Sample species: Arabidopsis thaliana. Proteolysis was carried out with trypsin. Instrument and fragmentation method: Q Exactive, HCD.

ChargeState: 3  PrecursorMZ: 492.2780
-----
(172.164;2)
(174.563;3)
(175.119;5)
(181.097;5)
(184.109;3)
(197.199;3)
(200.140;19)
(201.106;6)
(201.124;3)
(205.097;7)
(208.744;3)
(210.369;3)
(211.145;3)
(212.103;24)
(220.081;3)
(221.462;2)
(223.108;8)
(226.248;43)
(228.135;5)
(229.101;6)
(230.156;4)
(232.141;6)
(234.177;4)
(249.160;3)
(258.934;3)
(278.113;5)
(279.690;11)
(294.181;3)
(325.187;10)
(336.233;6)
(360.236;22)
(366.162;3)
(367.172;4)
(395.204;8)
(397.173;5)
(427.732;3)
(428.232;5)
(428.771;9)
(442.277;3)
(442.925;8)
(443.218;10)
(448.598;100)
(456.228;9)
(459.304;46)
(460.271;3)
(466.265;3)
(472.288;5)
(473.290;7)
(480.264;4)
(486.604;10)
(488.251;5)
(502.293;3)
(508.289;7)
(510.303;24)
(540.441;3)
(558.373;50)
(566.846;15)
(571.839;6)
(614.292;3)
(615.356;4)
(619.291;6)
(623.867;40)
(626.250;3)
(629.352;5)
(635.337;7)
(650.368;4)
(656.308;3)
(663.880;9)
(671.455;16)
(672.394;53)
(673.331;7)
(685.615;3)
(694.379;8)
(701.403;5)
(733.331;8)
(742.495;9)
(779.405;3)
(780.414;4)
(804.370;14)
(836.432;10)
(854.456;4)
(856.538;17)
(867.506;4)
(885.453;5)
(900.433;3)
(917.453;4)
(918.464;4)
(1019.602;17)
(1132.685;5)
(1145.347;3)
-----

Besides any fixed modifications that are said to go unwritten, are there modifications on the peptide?
No, there is none to report.

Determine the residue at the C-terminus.
Residue: arginine (R).

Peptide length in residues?
13 residues.

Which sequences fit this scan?
MPNIYNALVVKGR, 0.99

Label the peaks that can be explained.
* 175.12 = y1
* 232.14 = y2
* 360.24 = y3
* 459.30 = y4
* 230.16 = y4^2+
* 558.37 = y5
* 279.69 = y5^2+
* 671.46 = y6
* 336.23 = y6^2+
* 742.50 = y7
* 856.54 = y8
* 428.77 = y8^2+
* 1019.60 = y9
* 510.30 = y9^2+
* 1132.69 = y10
* 566.85 = y10^2+
* 623.87 = y11^2+
* 672.39 = y12^2+
* 448.60 = y12^3+
* 229.10 = b2
* 456.23 = b4
* 619.29 = b5
* 733.33 = b6
* 804.37 = b7
* 917.45 = b8
* 442.28 = y4-NH3
* 615.36 = y11-NH3^2+
* 663.88 = y12-NH3^2+
* 900.43 = b8-NH3
* 201.11 = a2
* 428.23 = a4
* 486.60 = p-NH3^3+
* 184.11 = int(PN-CO)
* 200.14 = int(NI-CO)
* 212.10 = int(PN)
* 228.14 = int(NI)
* 278.11 = int(YN)
* 325.19 = int(PNI)
* 488.25 = int(PNIY)
* 673.33 = int(PNIYNA)
* 918.46 = b8 isotope
Likely also present: FGEAVWFK, charge 2, m/z 492.25; its peaks: b2 205.10, y2 294.18, y3 480.26, y5 650.37, y6 779.41, y7 836.43